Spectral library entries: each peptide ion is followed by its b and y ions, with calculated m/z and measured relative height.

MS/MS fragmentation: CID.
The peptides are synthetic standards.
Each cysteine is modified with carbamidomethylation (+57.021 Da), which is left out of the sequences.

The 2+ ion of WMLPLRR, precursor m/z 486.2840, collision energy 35
• 175.119|45 "y1"
• 271.182|45 "y4++"
• 318.127|75 "b2"
• 327.724|55 "y5++"
• 331.220|5 "y2"
• 393.244|18 "y6++"
• 399.228|6 "b6++"
• 431.211|20 "b3"
• 444.304|11 "y3"
• 528.264|2 "b4"
• 541.357|100 "y4"
• 641.348|4 "b5"
• 654.441|37 "y5"
• 785.481|11 "y6"
• 797.449|55 "b6"

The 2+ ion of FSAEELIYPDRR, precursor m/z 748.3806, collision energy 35
• 235.108|4 "b2"
• 331.220|100 "y2"
• 410.227|4 "y6++"
• 435.187|5 "b4"
• 446.247|2 "y3"
• 466.769|15 "y7++"
• 531.291|41 "y8++"
• 543.300|11 "y4"
• 564.230|8 "b5"
• 595.812|11 "y9++"
• 631.330|22 "y10++"
• 661.325|11 "b11++"
• 674.846|9 "y11++"
• 677.314|27 "b6"
• 706.363|19 "y5"
• 790.398|29 "b7"
• 819.447|8 "y6"
• 932.531|7 "y7"
• 953.461|38 "b8"
• 1050.514|1 "b9"
• 1061.574|3 "y8"
• 1165.541|24 "b10"
• 1190.616|1 "y9"
• 1261.654|1 "y10"
• 1321.642|18 "b11"

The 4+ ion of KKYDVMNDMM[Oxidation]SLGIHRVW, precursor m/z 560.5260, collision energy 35
• 205.097|3 "y1"
• 230.637|1 "y3++"
• 268.147|1 "b4++"
• 299.166|5 "y4++"
• 304.166|4 "y2"
• 317.682|4 "b5++"
• 355.708|3 "y5++"
• 372.199|1 "y9+++"
• 375.840|1 "b9+++"
• 383.202|10 "b6++"
• 384.219|8 "y6++"
• 415.879|7 "y10+++"
• 420.261|1 "b3"
• 424.852|2 "b10+++"
• 440.223|2 "b7++"
• 440.761|6 "y7++"
• 453.863|1 "b11+++"
• 454.222|4 "y11+++"
• 460.267|7 "y3"
• 484.277|14 "y8++"
• 491.558|1 "b12+++"
• 492.236|6 "y12+++"
• 497.737|9 "b8++"
• 510.565|2 "b13+++"
• 535.287|7 "b4"
• 535.916|27 "y13+++"
• 548.259|9 "b14+++"
• 568.939|2 "y14+++"
• 593.946|2 "b15+++"
• 597.326|15 "y4"
• 607.281|1 "y15+++"
• 623.315|35 "y10++"
• 634.356|10 "b5"
• 636.775|8 "b10++"
• 645.979|5 "b16+++"
• 661.636|2 "y16+++"
• 680.829|43 "y11++"
• 704.334|10 "y17+++"
• 710.410|5 "y5"
• 736.833|2 "b12++"
• 737.850|100 "y12++"
• 765.396|14 "b6"
• 767.431|15 "y6"
• 803.370|17 "y13++"
• 821.885|2 "b14++"
• 852.905|2 "y14++"
• 879.439|2 "b7"
• 880.515|3 "y7"
• 967.547|2 "y8"
• 994.466|1 "b8"

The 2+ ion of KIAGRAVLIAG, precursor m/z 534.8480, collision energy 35
• 242.186|6 "b2"
• 260.160|2 "y3"
• 313.223|5 "b3"
• 370.245|2 "b4"
• 373.245|2 "y4"
• 405.271|16 "b8++"
• 461.813|100 "b9++"
• 470.801|2 "y10++"
• 472.313|2 "y5"
• 497.332|56 "b10++"
• 526.346|14 "b5"
• 597.383|2 "b6"
• 696.452|11 "b7"
• 756.473|3 "y8"
• 809.536|15 "b8"
• 827.510|25 "y9"
• 922.620|8 "b9"
• 940.594|19 "y10"

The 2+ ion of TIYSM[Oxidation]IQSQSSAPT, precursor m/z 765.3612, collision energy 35
• 217.118|8 "y2"
• 288.155|8 "y3"
• 378.202|12 "b3"
• 462.219|8 "y5"
• 590.278|8 "y6"
• 612.270|8 "b5"
• 677.310|29 "y7"
• 725.354|25 "b6"
• 805.369|17 "y8"
• 853.412|25 "b7"
• 918.453|4 "y9"
• 1068.503|21 "b9"
• 1152.520|42 "y11"
• 1242.567|8 "b11"
• 1313.604|100 "b12"
• 1315.583|4 "y12"

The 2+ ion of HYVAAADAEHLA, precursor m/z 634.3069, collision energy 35
• 301.130|30 "b2"
• 328.156|2 "y6++"
• 340.198|6 "y3"
• 364.672|1 "b7++"
• 400.198|12 "b3"
• 434.712|1 "y9++"
• 464.712|2 "b9++"
• 469.241|4 "y4"
• 471.235|8 "b4"
• 484.246|1 "y10++"
• 533.241|100 "b10++"
• 540.278|15 "y5"
• 542.272|10 "b5"
• 565.777|2 "y11++"
• 589.783|90 "b11++"
• 613.309|15 "b6"
• 655.305|4 "y6"
• 726.342|8 "y7"
• 728.336|14 "b7"
• 797.379|9 "y8"
• 799.373|3 "b8"
• 868.416|23 "y9"
• 928.416|19 "b9"
• 967.484|45 "y10"
• 1065.475|4 "b10"
• 1130.548|10 "y11"

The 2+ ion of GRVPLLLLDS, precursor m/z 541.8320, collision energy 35
• 221.077|9 "y2"
• 313.198|3 "b3"
• 334.161|14 "y3"
• 375.255|16 "b7++"
• 410.251|1 "b4"
• 431.797|42 "b8++"
• 447.245|10 "y4"
• 489.311|100 "b9++"
• 513.321|5 "y9++"
• 523.335|15 "b5"
• 560.329|4 "y5"
• 636.419|19 "b6"
• 749.503|49 "b7"
• 770.466|4 "y7"
• 862.587|34 "b8"
• 977.614|2 "b9"

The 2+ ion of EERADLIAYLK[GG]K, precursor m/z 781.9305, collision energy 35
• 259.092|1 "b2"
• 357.674|2 "b6++"
• 389.251|33 "y2"
• 414.217|1 "b7++"
• 415.194|5 "b3"
• 449.735|2 "b8++"
• 486.231|3 "b4"
• 502.335|20 "y3"
• 531.267|2 "b9++"
• 539.319|1 "y8++"
• 574.837|1 "y9++"
• 587.809|2 "b10++"
• 601.258|36 "b5"
• 652.888|31 "y10++"
• 665.398|26 "y4"
• 708.878|21 "b11++"
• 714.342|13 "b6"
• 717.409|100 "y11++"
• 736.435|39 "y5"
• 827.426|34 "b7"
• 849.519|7 "y6"
• 898.463|44 "b8"
• 962.603|29 "y7"
• 1061.526|52 "b9"
• 1077.630|5 "y8"
• 1148.667|4 "y9"
• 1174.610|54 "b10"
• 1416.748|17 "b11"

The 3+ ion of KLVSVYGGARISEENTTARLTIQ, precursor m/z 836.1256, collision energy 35
• 341.255|4 "b3"
• 428.287|2 "b4"
• 509.288|4 "y9++"
• 516.303|2 "b10++"
• 527.355|8 "b5"
• 572.846|2 "b11++"
• 573.809|1 "y10++"
• 616.362|3 "b12++"
• 630.393|2 "y5"
• 680.883|4 "b13++"
• 690.419|7 "b6"
• 701.430|5 "y6"
• 738.389|3 "y13++"
• 745.404|6 "b14++"
• 747.440|4 "b7"
• 802.478|14 "y7"
• 804.461|5 "b8"
• 816.439|7 "y14++"
• 851.958|3 "y15++"
• 852.949|5 "b16++"
• 875.499|2 "b9"
• 880.469|8 "y16++"
• 903.526|8 "y8"
• 908.979|23 "y17++"
• 938.992|3 "b18++"
• 990.511|88 "y18++"
• 1017.569|10 "y9"
• 1031.600|3 "b10"
• 1040.045|13 "y19++"
• 1073.584|5 "b20++"
• 1083.561|82 "y20++"
• 1124.108|23 "b21++"
• 1133.095|100 "y21++"
• 1144.684|3 "b11"
• 1146.611|4 "y10"
• 1180.650|46 "b22++"
• 1189.637|64 "y22++"
• 1275.654|1 "y11"
• 1362.686|2 "y12"
• 1475.770|1 "y13"

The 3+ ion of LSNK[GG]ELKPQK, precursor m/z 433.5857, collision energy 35
• 138.089|2 "y2++"
• 147.113|2 "y1"
• 201.123|5 "b2"
• 275.171|1 "y2"
• 307.205|18 "y5++"
• 343.677|2 "b5++"
• 371.727|1 "y6++"
• 372.224|16 "y3"
• 400.219|5 "b6++"
• 492.795|6 "y7++"
• 500.319|12 "y4"
• 512.793|4 "b8++"
• 549.817|63 "y8++"
• 557.304|3 "b4"
• 576.822|9 "b9++"
• 593.333|100 "y9++"
• 613.403|3 "y5"
• 686.347|10 "b5"
• 742.446|1 "y6"
• 799.431|3 "b6"

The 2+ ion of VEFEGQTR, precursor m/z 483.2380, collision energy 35
• 175.119|1 "y1"
• 229.118|45 "b2"
• 276.167|4 "y2"
• 369.182|20 "y6++"
• 376.187|8 "b3"
• 404.225|3 "y3"
• 433.704|2 "y7++"
• 461.247|28 "y4"
• 505.229|8 "b4"
• 590.289|18 "y5"
• 690.309|2 "b6"
• 737.358|100 "y6"
• 866.400|3 "y7"